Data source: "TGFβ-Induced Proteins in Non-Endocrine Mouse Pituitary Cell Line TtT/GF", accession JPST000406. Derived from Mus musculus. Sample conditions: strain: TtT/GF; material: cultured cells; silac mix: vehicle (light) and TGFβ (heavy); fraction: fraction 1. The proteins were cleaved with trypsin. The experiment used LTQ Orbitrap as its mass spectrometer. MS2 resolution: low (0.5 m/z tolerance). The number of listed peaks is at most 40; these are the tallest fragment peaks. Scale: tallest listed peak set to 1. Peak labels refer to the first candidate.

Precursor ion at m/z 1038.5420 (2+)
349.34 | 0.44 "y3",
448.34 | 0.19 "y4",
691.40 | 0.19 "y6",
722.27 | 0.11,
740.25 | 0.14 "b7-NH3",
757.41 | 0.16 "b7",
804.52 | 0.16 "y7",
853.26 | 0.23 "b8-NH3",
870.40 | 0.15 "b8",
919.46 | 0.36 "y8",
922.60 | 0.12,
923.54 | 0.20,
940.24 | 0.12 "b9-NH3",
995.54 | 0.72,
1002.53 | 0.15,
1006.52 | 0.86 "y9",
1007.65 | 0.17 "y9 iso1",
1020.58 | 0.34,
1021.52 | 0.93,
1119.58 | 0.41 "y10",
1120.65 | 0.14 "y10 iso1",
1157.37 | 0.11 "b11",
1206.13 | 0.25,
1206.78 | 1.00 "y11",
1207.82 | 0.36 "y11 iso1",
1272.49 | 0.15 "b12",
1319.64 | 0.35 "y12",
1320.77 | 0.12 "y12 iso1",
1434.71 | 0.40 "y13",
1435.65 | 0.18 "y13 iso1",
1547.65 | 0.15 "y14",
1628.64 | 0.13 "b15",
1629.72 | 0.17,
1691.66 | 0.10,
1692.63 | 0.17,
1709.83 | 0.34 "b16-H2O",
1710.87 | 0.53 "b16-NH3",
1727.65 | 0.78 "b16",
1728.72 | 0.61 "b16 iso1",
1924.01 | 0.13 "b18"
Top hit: LDGNELDLSLSDLNEVPVK[Label:13C(6)] - 0.99
Mods: a heavy SILAC label on K19
Formula: C83[13C]6H148N22O34
Precursor error: -1.7 ppm
Matched intensity: 74%
Cleavages seen: 12 of 18
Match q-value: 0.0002
Protein: Leucine-rich repeat-containing protein 59 (Lrrc59, Q922Q8)
Position in protein: 15-33
Species: Mus musculus
Precursor neutral mass: 2075.069 Da